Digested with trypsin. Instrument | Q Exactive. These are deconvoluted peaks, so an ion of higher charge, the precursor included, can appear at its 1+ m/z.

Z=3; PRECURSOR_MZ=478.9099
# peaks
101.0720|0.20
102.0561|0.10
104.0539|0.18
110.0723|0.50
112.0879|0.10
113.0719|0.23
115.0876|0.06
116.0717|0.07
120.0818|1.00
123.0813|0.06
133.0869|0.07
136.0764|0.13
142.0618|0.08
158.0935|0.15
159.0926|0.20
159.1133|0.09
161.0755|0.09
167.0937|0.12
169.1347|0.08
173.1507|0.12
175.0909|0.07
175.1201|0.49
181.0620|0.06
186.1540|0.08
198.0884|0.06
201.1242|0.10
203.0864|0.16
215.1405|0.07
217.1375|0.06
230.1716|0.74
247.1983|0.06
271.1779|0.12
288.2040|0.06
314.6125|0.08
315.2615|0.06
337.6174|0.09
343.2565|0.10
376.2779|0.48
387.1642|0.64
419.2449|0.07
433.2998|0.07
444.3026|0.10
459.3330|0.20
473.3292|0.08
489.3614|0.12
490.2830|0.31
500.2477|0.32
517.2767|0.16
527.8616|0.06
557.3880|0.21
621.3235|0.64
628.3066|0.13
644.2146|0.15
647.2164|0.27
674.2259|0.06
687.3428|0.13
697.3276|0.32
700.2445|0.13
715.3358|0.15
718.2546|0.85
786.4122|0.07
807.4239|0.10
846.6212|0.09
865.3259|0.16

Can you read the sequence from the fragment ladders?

The precursor ion at m/z 478.9099 carries charge 3+, so its neutral mass is 1433.708 Da.

From a start of water plus a proton (19.018), the y ions read from the C-terminal end:
y1 175.1201: +156.1023 = R
y2 288.2040: +113.0839 = L/I
y3 419.2449: +131.0409 = M
y4 490.2830: +71.0381 = A
y5 621.3235: +131.0405 = M
y7 807.4239: +186.1004 = a gap (could be S + V, in either order)
Remaining mass between the last y ion and MH+: 627.29 = residues left unassigned

Here is the b series, read from the N-terminus and starting from a proton (1.007):
b? 387.1642: +386.1569 = residues left unassigned
b? 500.2477: +113.0835 = L/I
b? 628.3066: +128.0589 = Q
b? 715.3358: +87.0292 = S

The complement of y 621.3235 lies 99.06 from b 715.3358: V

Putting the steps together: {386.1569}LQSVMAMLR. This is not a full sequence. Mass does not tell L from I, so L stands for either.

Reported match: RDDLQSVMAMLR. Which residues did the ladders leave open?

386.1569: RDD, 386.155 by calculation
Total: 1433.712 Da calculated, 1433.708 Da from the precursor.

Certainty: very strong
Ion assignments:
387.1642  b3
621.3235  y5
175.1201  y1
500.2477  b4
697.3276  b6-H2O
490.2830  y4
101.0720  imm Q
104.0539  imm M
715.3358  b6
158.0935  y1-NH3
628.3066  b5
687.3428  a6
271.1779  y2-NH3
807.4239  y7
112.0879  imm R-NH3
419.2449  y3
288.2040  y2